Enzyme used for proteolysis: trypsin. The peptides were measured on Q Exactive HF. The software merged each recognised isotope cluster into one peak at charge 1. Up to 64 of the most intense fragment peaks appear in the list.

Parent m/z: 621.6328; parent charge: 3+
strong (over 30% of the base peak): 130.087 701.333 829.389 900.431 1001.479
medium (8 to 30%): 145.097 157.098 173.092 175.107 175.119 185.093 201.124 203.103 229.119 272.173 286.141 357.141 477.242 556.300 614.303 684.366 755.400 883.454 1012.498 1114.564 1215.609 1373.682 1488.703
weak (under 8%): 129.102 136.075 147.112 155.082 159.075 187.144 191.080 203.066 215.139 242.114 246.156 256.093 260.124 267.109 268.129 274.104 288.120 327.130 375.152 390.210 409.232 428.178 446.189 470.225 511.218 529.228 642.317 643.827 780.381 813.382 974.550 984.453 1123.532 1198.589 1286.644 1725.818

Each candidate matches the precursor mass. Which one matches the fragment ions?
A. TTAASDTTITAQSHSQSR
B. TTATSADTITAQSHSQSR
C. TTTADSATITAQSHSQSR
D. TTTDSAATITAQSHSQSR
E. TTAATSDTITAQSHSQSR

Which one? C, TTTADSATITAQSHSQSR. Matched b and y ions by option: 11 for A, 12 for B, 16 for C, 14 for D and 11 for E.

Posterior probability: 99%
Explained peaks:
ion	m/z
internal-TA-28	145.10
internal-TA-18	155.08
internal-SA	159.08
internal-TA	173.09
a(2)	175.11
y(1)	175.12
b(2)-18	185.09
internal-TI-28	187.14
internal-DS	203.07
b(2)	203.10
internal-TI	215.14
internal-SAT-18	242.11
internal-ADS-18	256.09
internal-SAT	260.12
internal-ADS	274.10
b(3)-18	286.14
internal-TAD	288.12
internal-TADS	375.15
y(3)	390.21
y(4)	477.24
y(5)	614.30
y(12)^2+	643.83
y(6)	701.33
y(15)^2+	780.38
y(7)	829.39
y(8)	900.43
y(9)-17	984.45
y(9)	1001.48
y(10)	1114.56
y(11)-17	1198.59
y(11)	1215.61
y(12)	1286.64
y(13)	1373.68
y(14)	1488.70